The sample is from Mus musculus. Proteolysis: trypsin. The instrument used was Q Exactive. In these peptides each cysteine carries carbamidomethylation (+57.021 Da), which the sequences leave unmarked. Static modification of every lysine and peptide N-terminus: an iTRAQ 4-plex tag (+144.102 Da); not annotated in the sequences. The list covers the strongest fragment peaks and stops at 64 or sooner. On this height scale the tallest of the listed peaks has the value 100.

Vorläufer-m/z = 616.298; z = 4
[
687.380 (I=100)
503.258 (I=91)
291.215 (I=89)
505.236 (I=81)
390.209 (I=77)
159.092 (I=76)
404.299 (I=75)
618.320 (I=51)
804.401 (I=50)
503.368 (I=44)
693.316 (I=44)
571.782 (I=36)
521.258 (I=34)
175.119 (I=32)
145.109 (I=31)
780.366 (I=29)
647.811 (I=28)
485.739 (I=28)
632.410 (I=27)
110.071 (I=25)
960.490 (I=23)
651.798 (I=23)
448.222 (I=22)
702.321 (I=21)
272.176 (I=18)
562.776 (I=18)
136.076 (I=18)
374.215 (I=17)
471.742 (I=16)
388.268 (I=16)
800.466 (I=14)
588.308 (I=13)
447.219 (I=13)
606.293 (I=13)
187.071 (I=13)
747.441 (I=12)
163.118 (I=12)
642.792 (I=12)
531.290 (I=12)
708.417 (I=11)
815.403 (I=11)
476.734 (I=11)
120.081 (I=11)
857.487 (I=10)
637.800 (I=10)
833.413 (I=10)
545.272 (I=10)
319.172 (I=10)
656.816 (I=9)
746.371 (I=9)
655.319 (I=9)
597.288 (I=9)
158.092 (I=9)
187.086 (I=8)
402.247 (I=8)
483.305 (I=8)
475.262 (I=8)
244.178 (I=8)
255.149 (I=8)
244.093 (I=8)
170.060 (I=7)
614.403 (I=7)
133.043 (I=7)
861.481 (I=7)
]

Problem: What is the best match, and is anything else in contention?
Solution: VASEQSSHATCTVGVWIDAGSR
Confidence: 90%

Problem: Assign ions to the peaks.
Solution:
immonium H: 110.071
immonium C(cam): 133.043
whole tag: 145.109
y1-NH3: 158.092
immonium W: 159.092
y1: 175.119
int(DA): 187.071
int(DAG): 244.093
b1: 244.178
y3: 319.172
y4: 390.209
b3: 402.247
y9-H2O^2+: 471.742
b8-H2O^2+: 476.734
b8^2+: 485.739
y5: 505.236
b9^2+: 521.258
b4: 531.290
b10-H2O^2+: 562.776
b10^2+: 571.782
y6: 618.320
b11-H2O^2+: 642.792
b11^2+: 651.798
b12-H2O^2+: 693.316
b12^2+: 702.321
b14^2+: 780.366
y7: 804.401
b7: 833.413
y9: 960.490

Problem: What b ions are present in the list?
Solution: b1, b3, b4, b7, b8, b9, b10, b11, b12 and b14.